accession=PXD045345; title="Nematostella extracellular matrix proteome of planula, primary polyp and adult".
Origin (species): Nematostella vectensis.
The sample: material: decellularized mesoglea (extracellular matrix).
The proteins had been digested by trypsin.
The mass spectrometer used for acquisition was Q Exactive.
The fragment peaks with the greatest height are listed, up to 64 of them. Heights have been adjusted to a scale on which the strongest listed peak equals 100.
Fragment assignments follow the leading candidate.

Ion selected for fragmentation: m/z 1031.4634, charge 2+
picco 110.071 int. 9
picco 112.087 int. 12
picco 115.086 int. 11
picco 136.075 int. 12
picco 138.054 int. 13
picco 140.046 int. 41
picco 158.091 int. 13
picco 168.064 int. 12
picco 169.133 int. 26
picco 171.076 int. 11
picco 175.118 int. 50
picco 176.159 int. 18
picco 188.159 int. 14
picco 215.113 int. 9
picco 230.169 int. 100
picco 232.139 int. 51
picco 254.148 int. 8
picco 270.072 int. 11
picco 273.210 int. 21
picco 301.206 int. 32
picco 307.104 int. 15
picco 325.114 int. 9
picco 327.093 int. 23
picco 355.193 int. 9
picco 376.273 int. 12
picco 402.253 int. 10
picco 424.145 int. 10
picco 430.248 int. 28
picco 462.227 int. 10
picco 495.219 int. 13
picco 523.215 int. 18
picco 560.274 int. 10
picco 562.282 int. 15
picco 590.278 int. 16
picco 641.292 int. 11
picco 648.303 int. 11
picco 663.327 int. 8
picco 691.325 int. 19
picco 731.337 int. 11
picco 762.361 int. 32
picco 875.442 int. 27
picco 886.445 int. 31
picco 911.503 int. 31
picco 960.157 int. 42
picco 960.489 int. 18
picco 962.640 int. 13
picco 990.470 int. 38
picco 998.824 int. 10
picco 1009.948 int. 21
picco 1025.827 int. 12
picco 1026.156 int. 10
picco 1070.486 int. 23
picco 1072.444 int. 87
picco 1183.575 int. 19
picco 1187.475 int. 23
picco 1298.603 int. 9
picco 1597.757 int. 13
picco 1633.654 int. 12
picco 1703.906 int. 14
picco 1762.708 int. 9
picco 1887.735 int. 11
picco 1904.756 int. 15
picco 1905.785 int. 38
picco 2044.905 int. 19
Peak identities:
175.118 y1 +R
232.139 y2 +G
462.227 y4 +TE
648.303 y5 +W
1072.444 y8 +C(cam)YT
1187.475 y9 +N(deam)
301.206 b1 +(tmt)-A
430.248 b2 +E
590.278 b3 +C(cam)
691.325 b4 +T
762.361 b5 +A
875.442 b6 +L
990.470 b7 +N(deam)
158.091 y1-NH3
215.113 y2-NH3
731.337 y6-H2O
273.210 a1
402.253 a2
562.282 a3
663.327 a4
112.087 imm R-NH3
136.075 imm Y
230.169 intact tag
Rank 1: (tmt)-AEC(cam)TALN(deam)C(cam)YTWTEGR - secure, 99%
Formula: C84[13C]4H133N22[15N]O30S2
Calculated mass: 2060.9135 Da
Precursor mass error: -0.6 ppm
Intensity explained: 48%
Bond coverage: 11 of 14
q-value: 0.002
Taxon: Nematostella vectensis